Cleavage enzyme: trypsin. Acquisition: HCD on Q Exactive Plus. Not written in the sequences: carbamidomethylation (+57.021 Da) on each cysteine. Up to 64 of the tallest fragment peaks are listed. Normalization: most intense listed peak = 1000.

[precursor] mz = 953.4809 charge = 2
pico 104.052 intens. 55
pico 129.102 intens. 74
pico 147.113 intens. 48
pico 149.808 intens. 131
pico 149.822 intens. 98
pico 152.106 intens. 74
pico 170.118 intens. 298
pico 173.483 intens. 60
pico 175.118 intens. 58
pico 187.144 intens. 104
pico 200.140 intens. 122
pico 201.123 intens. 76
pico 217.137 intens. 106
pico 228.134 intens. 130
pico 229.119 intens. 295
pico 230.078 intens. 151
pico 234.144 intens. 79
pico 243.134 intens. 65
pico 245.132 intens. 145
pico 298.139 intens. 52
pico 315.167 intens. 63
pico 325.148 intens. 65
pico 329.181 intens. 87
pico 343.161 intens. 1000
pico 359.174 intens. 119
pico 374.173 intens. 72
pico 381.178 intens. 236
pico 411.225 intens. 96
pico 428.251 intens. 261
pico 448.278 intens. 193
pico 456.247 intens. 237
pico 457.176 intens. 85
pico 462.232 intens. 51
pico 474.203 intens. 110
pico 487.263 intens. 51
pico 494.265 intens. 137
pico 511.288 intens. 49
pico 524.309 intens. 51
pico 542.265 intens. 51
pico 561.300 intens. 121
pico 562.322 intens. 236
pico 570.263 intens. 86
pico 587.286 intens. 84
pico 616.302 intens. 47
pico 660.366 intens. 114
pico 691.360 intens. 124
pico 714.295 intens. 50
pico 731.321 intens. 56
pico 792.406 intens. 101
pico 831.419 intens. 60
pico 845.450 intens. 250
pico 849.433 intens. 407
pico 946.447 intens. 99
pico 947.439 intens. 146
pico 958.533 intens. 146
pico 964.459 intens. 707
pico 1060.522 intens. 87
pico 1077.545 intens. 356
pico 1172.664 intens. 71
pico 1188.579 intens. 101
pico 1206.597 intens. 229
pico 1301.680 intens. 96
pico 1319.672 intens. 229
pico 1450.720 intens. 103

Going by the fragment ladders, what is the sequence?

The precursor has m/z 953.4809 and charge 2+, which gives a neutral mass of 1904.947 Da.

y ions read from the C-terminal end; the starting point is water plus a proton (19.018):
y1 147.113: +128.095 = K
y2 234.144: +87.031 = S
y? 448.278: +214.134 = perhaps L/I + T (order unknown)
y? 562.322: +114.044 = N
y? 691.360: +129.038 = E
y? 792.406: +101.046 = T
y? 849.433: +57.027 = G
y? 964.459: +115.026 = D
y? 1077.545: +113.086 = L/I
y? 1206.597: +129.052 = E
y? 1319.672: +113.075 = L/I
y? 1450.720: +131.048 = M
Subtract the last y ion from the whole peptide (MH+): 455.23 = unidentified residues

Beginning at a proton (1.007), read the b ions from the N-terminus:
b2 229.119: +228.112 = perhaps D + L/I, or E + V, or M + P (order unknown)
b3 343.161: +114.042 = N
b4 456.247: +113.086 = L/I
b5 587.286: +131.039 = M

So far the sequence reads [228.112]NLMLELDGTEN[214.134]SK, with masses in place of the unread parts. Read L as L or I.

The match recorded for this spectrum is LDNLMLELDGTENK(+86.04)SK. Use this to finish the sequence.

Gap 228.112 -> LD (228.111)
Gap 214.134 -> K(+86.04) (214.132)
Total: 1904.940 Da calculated, 1904.947 Da from the precursor.

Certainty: probable
Identified fragments:
| m/z | ion |
|---|---|
| 343.161 | b3 |
| 964.459 | y8 |
| 849.433 | y7 |
| 1077.545 | y9 |
| 229.119 | b2 |
| 428.251 | a4 |
| 456.247 | b4 |
| 562.322 | y4 |
| 1206.597 | y10 |
| 1319.672 | y11 |
| 448.278 | y3 |
| 230.078 | int(DN) |
| 947.439 | y8-NH3 |
| 245.132 | int(LM) |
| 228.134 | int(NL) |
| 691.360 | y5 |
| 200.140 | int(NL-CO) |
| 359.174 | int(NLM) |
| 474.203 | int(DNLM) |
| 217.137 | int(LM-CO) |
| 1450.720 | y12 |
| 792.406 | y6 |
| 1188.579 | y10-H2O |
| 946.447 | y8-H2O |
| 1060.522 | y9-NH3 |
| 329.181 | int(NK(+86.04)) |
| 570.263 | b5-NH3 |
| 587.286 | b5 |
| 234.144 | y2 |
| 201.123 | a2 |
| 129.102 | y1-H2O |
| 374.173 | int(MLE) |
| 243.134 | int(LE) |
| 325.148 | b3-H2O |
| 315.167 | a3 |
| 831.419 | y7-H2O |
| 104.052 | Imm-M |
| 487.263 | int(LMLE) |
| 147.113 | y1 |